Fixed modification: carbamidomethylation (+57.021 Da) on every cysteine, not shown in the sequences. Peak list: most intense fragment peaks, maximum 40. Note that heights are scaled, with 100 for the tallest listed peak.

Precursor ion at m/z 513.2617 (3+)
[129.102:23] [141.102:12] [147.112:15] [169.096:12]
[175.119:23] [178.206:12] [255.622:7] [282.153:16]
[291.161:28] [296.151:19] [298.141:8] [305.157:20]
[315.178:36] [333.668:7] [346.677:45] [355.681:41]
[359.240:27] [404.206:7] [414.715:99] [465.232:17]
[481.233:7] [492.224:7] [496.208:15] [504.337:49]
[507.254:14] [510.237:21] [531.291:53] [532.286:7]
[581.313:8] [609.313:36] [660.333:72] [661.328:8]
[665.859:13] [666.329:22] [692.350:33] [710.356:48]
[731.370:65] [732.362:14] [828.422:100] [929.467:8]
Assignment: ERHSVTPAEGDLAR [0.99]
Modified residues: none
Elemental formula: C63H104N22O23
Calculated mass: 1536.7645 Da
Precursor mass error: -0.8 ppm
Bond coverage: 8 of 13
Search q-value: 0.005
Observed mass: 1536.763 Da
Labelled peaks: internal PA-CO 141.102, internal PA 169.096, y1 175.119, b4 2+ 255.622, b5-H2O 2+ 296.151, internal PAE 298.141, b5 2+ 305.157, b6-H2O 2+ 346.677, b6 2+ 355.681, y3 359.240, b7 2+ 404.206, y8 2+ 414.715, y9 2+ 465.232, b4-H2O 492.224, precursor-H2O 3+ 507.254, b4 510.237, y5 531.291, a5 581.313, b5 609.313, y6 660.333, b6-H2O 692.350, b6 710.356, y7 731.370, y8 828.422, y9 929.467

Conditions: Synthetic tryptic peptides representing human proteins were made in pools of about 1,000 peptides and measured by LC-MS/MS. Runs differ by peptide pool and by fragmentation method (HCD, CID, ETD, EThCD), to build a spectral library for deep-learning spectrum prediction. The sample: run type: standard; material: synthetic tryptic peptide pool. Which instrument and fragmentation? Orbitrap Fusion ETD and HCD. Source: synthetic peptides.